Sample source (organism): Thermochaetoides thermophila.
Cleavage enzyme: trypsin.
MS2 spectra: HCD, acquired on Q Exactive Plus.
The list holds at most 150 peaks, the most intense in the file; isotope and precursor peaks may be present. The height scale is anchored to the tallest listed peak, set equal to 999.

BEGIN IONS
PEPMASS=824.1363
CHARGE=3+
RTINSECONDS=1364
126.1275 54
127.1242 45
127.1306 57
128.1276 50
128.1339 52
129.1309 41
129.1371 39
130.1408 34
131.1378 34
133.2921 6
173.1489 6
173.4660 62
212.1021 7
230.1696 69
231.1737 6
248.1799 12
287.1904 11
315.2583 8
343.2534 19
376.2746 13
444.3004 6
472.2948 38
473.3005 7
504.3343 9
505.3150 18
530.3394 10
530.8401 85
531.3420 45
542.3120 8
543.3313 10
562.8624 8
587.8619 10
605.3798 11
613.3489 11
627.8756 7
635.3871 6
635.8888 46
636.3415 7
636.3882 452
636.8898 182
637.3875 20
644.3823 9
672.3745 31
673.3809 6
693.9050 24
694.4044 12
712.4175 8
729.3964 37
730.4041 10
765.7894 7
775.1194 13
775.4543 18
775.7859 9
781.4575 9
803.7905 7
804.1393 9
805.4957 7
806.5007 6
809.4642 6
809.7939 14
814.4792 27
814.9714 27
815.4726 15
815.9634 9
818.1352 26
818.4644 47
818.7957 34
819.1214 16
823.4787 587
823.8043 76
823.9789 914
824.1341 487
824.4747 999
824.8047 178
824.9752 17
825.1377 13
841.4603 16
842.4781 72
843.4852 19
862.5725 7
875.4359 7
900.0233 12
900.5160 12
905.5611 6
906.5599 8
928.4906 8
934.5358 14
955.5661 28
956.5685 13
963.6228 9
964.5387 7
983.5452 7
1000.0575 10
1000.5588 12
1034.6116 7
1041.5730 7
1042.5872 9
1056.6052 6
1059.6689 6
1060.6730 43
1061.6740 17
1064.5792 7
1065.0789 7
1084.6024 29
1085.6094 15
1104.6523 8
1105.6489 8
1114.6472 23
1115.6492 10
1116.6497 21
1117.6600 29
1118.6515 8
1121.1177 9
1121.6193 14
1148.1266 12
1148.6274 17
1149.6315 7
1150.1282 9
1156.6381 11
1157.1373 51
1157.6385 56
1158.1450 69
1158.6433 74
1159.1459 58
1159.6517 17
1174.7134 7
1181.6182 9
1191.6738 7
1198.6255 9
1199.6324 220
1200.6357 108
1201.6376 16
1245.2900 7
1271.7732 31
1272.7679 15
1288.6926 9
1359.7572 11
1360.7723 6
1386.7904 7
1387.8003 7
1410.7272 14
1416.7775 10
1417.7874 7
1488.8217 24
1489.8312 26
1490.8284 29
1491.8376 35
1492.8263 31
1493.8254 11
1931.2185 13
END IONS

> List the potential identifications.
[TMT6plex]-LEAEGILEDPNPTK[TMT6plex]K[TMT6plex]E
Estimated confidence: secure, 99%

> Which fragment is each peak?
| m/z | ion |
|---|---|
| 126.1275 | reporter |
| 127.1242 | reporter |
| 127.1306 | reporter |
| 128.1276 | reporter |
| 128.1339 | reporter |
| 129.1309 | reporter |
| 129.1371 | reporter |
| 130.1408 | reporter |
| 131.1378 | reporter |
| 212.1021 | int PN |
| 230.1696 | whole tag |
| 231.1737 | whole tag M+1 |
| 315.2583 | a1 |
| 343.2534 | b1 |
| 444.3004 | a2 |
| 472.2948 | b2 |
| 473.3005 | b2 M+1 |
| 505.3150 | y2 |
| 530.8401 | y5^2+ |
| 531.3420 | y5^2+ M+1 |
| 543.3313 | b3 |
| 587.8619 | y6^2+ |
| 627.8756 | y7-NH3^2+ |
| 636.3882 | y7^2+ |
| 636.8898 | y7^2+ M+1 |
| 637.3875 | y7^2+ M+2 |
| 644.3823 | a4 |
| 672.3745 | b4 |
| 673.3809 | b4 M+1 |
| 693.9050 | y8^2+ |
| 694.4044 | y8^2+ M+1 |
| 729.3964 | b5 |
| 730.4041 | b5 M+1 |
| 814.4792 | a6 |
| 818.1352 | p-H2O^3+ |
| 818.4644 | p-NH3^3+ |
| 818.7957 | p-NH3^3+ M+1 |
| 824.1341 | p^3+ |
| 824.4747 | p^3+ M+1 |
| 824.8047 | p^3+ M+2 |
| 825.1377 | p^3+ M+3 |
| 842.4781 | b6 |
| 843.4852 | b6 M+1 |
| 862.5725 | y3 |
| 900.0233 | y12^2+ |
| 955.5661 | b7 |
| 956.5685 | b7 M+1 |
| 963.6228 | y4 |
| 964.5387 | y13^2+ |
| 983.5452 | b14^2+ |
| 1000.0575 | y14^2+ |
| 1000.5588 | y14^2+ M+1 |
| 1056.6052 | a8 |
| 1060.6730 | y5 |
| 1061.6740 | y5 M+1 |
| 1064.5792 | y15^2+ |
| 1065.0789 | y15^2+ M+1 |
| 1084.6024 | b8 |
| 1085.6094 | b8 M+1 |
| 1174.7134 | y6 |
| 1181.6182 | b9-H2O |
| 1199.6324 | b9 |
| 1200.6357 | b9 M+1 |
| 1201.6376 | b9 M+2 |
| 1271.7732 | y7 |
| 1272.7679 | y7 M+1 |
| 1386.7904 | y8 |
| 1387.8003 | y8 M+1 |
| 1410.7272 | b11 |
Probably co-isolated: [TMT6plex]-GPASAVESLTQK[TMT6plex], charge 2, m/z 823.48; its peaks: y1 376.2746, y2 504.3343, b4 542.3120, y3 605.3798, b5 613.3489, b6 712.4175, y5 805.4957, b7 841.4603, b8 928.4906, y6 934.5358, b9 1041.5730, y9 1191.6738, y11 1359.7572